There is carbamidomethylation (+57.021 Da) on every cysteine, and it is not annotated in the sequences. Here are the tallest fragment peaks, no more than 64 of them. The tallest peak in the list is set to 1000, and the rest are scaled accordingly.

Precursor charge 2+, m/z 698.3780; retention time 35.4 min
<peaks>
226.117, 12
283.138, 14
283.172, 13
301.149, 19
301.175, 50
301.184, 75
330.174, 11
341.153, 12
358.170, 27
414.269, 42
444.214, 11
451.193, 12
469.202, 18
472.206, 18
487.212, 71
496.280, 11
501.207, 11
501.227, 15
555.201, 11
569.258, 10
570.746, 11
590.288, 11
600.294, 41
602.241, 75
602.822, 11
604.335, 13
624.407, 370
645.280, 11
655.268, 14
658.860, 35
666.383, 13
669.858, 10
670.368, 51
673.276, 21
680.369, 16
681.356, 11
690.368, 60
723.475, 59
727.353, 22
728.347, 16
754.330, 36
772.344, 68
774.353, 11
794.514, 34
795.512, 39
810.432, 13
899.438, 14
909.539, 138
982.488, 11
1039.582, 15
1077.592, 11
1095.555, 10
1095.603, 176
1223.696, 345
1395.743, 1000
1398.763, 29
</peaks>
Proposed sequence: GDKGEDAVPIIGPK
Certainty: confident, 99%
Modified residues: none; Calculated monoisotopic mass: 1394.7405 Da; Mass error: +0.6 ppm; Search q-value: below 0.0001; Observed mass: 1394.741 Da; Order taken from the database: P9-I10, G12-K14
What each peak is: 283.138 (b3-H2O); 301.149 (b3); 301.184 (y3); 330.174 (a4); 358.170 (b4); 414.269 (y4); 469.202 (b5-H2O); 487.212 (b5); 602.241 (b6); 624.407 (y6); 645.280 (a7); 655.268 (b7-H2O); 669.858 (y13++); 673.276 (b7); 723.475 (y7); 754.330 (b8-H2O); 772.344 (b8); 794.514 (y8); 909.539 (y9); 982.488 (b10); 1077.592 (y11-H2O); 1095.555 (b11); 1095.603 (y11); 1223.696 (y12); 1395.743 (p)

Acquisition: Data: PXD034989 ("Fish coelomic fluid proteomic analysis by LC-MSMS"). Proteins were proteolysed with trypsin. Which instrument? timsTOF Pro.